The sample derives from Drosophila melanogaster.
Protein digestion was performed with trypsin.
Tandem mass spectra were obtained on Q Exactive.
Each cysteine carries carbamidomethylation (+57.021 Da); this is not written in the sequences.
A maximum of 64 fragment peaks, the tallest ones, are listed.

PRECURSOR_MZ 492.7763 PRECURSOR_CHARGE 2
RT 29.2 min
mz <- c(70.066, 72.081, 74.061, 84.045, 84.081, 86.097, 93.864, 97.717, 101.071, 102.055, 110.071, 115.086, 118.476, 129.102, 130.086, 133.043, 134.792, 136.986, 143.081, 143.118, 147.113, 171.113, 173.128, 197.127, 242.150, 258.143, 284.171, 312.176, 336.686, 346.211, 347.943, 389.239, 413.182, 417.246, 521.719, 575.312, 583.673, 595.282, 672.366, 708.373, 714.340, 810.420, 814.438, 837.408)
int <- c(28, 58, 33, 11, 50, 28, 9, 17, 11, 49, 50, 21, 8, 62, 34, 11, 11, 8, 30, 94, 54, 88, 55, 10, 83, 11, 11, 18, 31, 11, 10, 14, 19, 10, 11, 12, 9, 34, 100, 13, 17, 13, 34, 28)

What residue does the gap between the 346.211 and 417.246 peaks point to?
Observed 71.035, residue mass 71.037, matched to alanine (A).

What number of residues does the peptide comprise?
Length: 11 residues.

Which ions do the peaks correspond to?
| m/z | ion |
|---|---|
| 147.11 | y1 +K |
| 346.21 | y3 +QA |
| 417.25 | y4 +A |
| 575.31 | y6 +SA |
| 672.37 | y7 +P |
| 336.69 | y7(2+) |
| 814.44 | y9 +AA |
| 171.11 | b2 +AV |
| 242.15 | b3 +A |
| 129.10 | y1-H2O |
| 130.09 | y1-NH3 |
| 143.12 | a2 |
| 115.09 | internal AA-CO |
| 143.08 | internal AA |
| 70.07 | imm P |
| 72.08 | imm V |
| 84.05 | imm Q-NH3 |
| 84.08 | imm K-NH3 |
| 101.07 | imm Q |

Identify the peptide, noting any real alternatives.
* AVAAPSAAQAK	99%

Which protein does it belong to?
Adenylyl cyclase-associated protein (capt, Q9VPX6), residues 616 to 626.

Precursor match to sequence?
Calc. m/z 492.7773, error -2.0 ppm.

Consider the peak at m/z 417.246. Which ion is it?
The identity of the m/z 417.246 peak is y4: the last 4 residues (AQAK), charge 1+.